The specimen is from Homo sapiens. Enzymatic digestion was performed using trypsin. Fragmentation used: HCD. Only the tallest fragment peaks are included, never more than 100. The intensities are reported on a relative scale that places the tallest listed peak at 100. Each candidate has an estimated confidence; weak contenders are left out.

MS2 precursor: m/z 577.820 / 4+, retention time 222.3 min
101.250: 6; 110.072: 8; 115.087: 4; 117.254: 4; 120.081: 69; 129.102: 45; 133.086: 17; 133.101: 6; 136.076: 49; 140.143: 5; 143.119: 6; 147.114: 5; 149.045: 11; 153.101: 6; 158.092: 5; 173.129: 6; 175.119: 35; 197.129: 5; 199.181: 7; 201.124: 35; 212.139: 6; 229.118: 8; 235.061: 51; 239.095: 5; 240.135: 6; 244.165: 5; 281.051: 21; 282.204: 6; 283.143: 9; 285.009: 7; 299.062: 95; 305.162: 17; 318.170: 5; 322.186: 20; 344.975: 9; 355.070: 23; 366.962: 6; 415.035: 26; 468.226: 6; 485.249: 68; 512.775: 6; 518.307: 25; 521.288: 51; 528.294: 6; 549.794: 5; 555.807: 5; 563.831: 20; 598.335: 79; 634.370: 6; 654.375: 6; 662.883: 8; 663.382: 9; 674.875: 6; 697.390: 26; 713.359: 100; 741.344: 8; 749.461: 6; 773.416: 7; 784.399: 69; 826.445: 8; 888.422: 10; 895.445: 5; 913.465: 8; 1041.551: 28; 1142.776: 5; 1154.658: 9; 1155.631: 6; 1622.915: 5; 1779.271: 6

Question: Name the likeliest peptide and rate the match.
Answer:
1) KSLLRDNVDLLGSLADLYFR (confidence 99%)

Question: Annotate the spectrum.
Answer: 120.081 -> imm F; 136.076 -> imm Y; 158.092 -> y(1)-NH3; 173.129 -> int SL-CO; 175.119 -> y(1); 201.124 -> int SL; 229.118 -> int DL; 305.162 -> y(2)-NH3; 322.186 -> y(2); 468.226 -> y(3)-NH3; 485.249 -> y(3); 512.775 -> b(9)-NH3 2+; 521.288 -> b(9) 2+; 598.335 -> y(4); 634.370 -> b(11) 2+; 654.375 -> b(12)-NH3 2+; 662.883 -> b(12) 2+; 663.382 -> b(12) 2+ 13C; 697.390 -> b(13)-H2O 2+; 713.359 -> y(5); 784.399 -> y(6); 1041.551 -> b(9); 1154.658 -> b(10)